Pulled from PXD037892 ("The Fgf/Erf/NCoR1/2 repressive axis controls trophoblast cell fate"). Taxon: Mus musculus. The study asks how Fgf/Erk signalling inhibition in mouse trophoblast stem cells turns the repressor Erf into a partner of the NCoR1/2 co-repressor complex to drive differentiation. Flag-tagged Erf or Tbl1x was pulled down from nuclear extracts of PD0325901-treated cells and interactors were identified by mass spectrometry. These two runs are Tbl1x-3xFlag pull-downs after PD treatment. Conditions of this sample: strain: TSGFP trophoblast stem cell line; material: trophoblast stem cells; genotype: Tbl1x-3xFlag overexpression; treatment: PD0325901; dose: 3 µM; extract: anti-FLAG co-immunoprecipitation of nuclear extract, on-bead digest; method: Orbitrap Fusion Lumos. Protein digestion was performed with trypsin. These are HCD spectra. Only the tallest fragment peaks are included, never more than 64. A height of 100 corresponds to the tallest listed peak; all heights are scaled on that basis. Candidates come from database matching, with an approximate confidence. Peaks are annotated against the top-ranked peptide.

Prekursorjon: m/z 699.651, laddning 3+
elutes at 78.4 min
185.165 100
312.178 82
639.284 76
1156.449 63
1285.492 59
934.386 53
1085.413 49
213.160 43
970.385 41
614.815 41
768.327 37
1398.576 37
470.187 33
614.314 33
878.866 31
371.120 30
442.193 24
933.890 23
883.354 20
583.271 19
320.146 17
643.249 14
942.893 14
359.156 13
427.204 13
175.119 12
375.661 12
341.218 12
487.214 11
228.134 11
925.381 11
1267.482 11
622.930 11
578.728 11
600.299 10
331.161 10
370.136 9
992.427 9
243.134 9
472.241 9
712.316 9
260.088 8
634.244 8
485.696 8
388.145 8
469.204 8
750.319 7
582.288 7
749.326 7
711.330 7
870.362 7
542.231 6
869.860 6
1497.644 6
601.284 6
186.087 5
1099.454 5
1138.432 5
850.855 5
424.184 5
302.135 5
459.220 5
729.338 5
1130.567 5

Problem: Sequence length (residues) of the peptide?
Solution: 19 residues in total.

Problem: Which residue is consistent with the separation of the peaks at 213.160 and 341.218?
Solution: The peaks are 128.058 apart, matching glutamine (Q) with residue mass 128.059.

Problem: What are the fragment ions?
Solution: 175.119 is y1, 185.165 is a2, 186.087 is int(QG), 213.160 is b2, 228.134 is int(VQ), 243.134 is int(LE), 260.088 is int(GSD), 302.135 is int(SDV), 312.178 is y2, 320.146 is y5++, 341.218 is b3, 359.156 is int(GSDV), 375.661 is y6-H2O++, 388.145 is int(QGSD), 427.204 is y3, 485.696 is y8++, 542.231 is y4, 578.728 is y10++, 582.288 is b6-H2O, 583.271 is b6-NH3, 600.299 is b6, 634.244 is y11-H2O++, 639.284 is y5, 643.249 is y11++, 749.326 is y13++, 750.319 is y6-H2O, 768.327 is y6, 869.860 is y16-H2O++, 870.362 is y16-H2O++ isotope, 878.866 is y16++, 883.354 is y7, 933.890 is y17-H2O++, 934.386 is y17-NH3++, 942.893 is y17++, 970.385 is y8, 992.427 is y18++, 1085.413 is y9, 1138.432 is y10-H2O, 1156.449 is y10, 1267.482 is y11-H2O, 1285.492 is y11, 1398.576 is y12, 1497.644 is y13

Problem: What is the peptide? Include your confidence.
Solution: IVQGSDVLEADSDEPDDHR (0.99)

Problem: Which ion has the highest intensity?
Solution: What appears at m/z 185.165 is a2, namely the first 2 residues (IV), charge 1+, minus CO.